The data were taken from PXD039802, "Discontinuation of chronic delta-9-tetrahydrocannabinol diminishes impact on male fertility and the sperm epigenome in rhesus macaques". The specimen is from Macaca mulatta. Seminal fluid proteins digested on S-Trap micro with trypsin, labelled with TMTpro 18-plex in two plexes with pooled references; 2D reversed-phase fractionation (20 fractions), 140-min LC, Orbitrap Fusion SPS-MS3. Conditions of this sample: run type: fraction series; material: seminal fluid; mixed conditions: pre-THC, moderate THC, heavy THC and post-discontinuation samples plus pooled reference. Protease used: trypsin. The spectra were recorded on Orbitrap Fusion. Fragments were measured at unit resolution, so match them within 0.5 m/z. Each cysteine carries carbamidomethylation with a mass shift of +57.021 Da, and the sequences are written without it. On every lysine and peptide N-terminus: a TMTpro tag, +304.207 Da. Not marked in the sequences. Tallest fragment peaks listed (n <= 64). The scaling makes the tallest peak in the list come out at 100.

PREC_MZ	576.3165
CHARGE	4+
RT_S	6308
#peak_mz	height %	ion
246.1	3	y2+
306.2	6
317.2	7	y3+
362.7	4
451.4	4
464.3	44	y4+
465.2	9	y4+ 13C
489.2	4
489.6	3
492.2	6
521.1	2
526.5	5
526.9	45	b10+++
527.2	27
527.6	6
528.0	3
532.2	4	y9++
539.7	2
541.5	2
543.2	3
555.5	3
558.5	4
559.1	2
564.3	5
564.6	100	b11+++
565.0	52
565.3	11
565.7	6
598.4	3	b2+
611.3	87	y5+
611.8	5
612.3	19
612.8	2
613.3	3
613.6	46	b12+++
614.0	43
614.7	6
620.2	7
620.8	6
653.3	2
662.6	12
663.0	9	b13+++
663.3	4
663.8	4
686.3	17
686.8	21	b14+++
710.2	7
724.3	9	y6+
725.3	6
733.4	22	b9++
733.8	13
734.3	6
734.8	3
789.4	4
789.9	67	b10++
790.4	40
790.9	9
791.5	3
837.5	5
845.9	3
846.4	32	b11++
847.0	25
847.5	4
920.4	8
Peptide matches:
1. RHPYFYAPELLFFAAR - 99%
Molecular formula: C107[13C]7H161N25[15N]2O24; Precursor mass error: -0.6 ppm; Intensity explained: 54%; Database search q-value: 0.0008